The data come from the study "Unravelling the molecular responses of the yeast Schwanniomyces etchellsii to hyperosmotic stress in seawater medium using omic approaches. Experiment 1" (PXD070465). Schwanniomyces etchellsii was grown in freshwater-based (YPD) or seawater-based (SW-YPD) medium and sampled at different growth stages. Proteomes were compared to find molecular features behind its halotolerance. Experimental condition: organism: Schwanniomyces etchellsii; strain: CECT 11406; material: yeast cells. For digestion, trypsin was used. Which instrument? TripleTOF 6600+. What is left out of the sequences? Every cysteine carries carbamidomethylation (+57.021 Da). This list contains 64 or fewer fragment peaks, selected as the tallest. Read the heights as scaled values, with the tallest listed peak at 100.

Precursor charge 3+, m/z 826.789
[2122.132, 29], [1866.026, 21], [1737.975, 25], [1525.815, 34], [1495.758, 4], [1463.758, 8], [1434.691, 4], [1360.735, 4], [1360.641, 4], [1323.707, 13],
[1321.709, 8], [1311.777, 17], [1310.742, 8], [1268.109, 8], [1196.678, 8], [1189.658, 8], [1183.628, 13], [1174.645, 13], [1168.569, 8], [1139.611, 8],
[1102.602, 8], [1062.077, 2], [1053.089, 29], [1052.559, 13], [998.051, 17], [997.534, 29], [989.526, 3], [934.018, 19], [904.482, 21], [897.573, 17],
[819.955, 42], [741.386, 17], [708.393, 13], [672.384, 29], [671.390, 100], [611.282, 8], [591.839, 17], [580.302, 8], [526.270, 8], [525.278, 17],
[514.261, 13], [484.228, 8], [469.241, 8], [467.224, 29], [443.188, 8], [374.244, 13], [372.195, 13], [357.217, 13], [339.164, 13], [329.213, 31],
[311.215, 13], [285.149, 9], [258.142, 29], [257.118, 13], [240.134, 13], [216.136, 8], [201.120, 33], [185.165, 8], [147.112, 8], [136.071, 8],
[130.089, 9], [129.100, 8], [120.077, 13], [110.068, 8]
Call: LSGVQQQVIGEGTHFLIPWLQK (0.99)
Modifications: none; Calculated monoisotopic mass: 2477.3431 Da; Bonds covered: 13 of 21; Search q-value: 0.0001; Precursor neutral mass: 2477.345 Da; Stretches of unproven order: L1-S2, G10-E11, G12-F15, P18-L20
What each peak is: 147.112 (y1); 671.390 (y5); 897.573 (y7); 1525.815 (y13); 819.955 (y14^2); 1737.975 (y15); 1866.026 (y16); 997.534 (y17^2); 2122.132 (y18); 201.120 (b2); 258.142 (b3); 357.217 (b4); 741.386 (b7); 1139.611 (b11); 904.482 (b17^2); 1102.602 (b20^2); 129.100 (y1-H2O); 1052.559 (y18-H2O^2); 1174.645 (y21-NH3^2); 240.134 (b3-H2O); 374.244 (FLI internal); 525.278 (PWLQ internal)